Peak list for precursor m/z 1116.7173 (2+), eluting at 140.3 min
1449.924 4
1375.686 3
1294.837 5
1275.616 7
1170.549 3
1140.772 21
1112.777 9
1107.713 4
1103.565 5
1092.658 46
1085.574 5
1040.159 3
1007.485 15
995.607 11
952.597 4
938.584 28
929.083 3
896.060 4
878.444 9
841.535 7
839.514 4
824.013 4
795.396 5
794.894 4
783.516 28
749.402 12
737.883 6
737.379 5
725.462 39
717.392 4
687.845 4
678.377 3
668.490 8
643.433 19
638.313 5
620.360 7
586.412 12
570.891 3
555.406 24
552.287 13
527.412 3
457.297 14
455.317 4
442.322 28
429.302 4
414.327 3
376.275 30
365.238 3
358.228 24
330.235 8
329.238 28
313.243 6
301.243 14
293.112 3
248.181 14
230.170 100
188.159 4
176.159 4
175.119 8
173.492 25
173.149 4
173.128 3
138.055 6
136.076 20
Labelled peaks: 230.170 -> whole tag, 301.243 -> a1, 329.238 -> b1, 376.275 -> y1, 414.327 -> a2, 442.322 -> b2, 455.317 -> K[+229.1629]P internal, 527.412 -> a3, 555.406 -> b3, 586.412 -> y3, 643.433 -> y4, 668.490 -> b4, 725.462 -> y10^2, 783.516 -> b5, 824.013 -> b12^2, 839.514 -> y12^2, 841.535 -> y6, 896.060 -> y13^2, 929.083 -> b14^2, 938.584 -> y7, 952.597 -> y14^2, 995.607 -> y8, 1092.658 -> y9, 1107.713 -> precursor-H2O^2, 1112.777 -> a6, 1140.772 -> b6, 1294.837 -> b8, 1449.924 -> y10
Shortlist:
1. [+229.1629]-VIILDK[+229.1629]PGPPTGPIK[+229.1629]: 99%
Modified residues: a TMT 6/10/11-plex tag on the N-terminus, a TMT 6/10/11-plex tag on K6 and a TMT 6/10/11-plex tag on K15 | Formula: C97[13C]12H185N20[15N]3O25 | Calculated monoisotopic mass: 2231.4226 Da | Precursor error: -1.1 ppm | Explained intensity: 65% | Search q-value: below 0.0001 | Precursor neutral mass: 2231.420 Da

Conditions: Organism of origin: Sus scrofa domesticus. Conditions of this sample: strain: Large White; material: myocardial tissue. The digestion used trypsin. The fragmentation method was HCD, and the measurements were made on Orbitrap Fusion.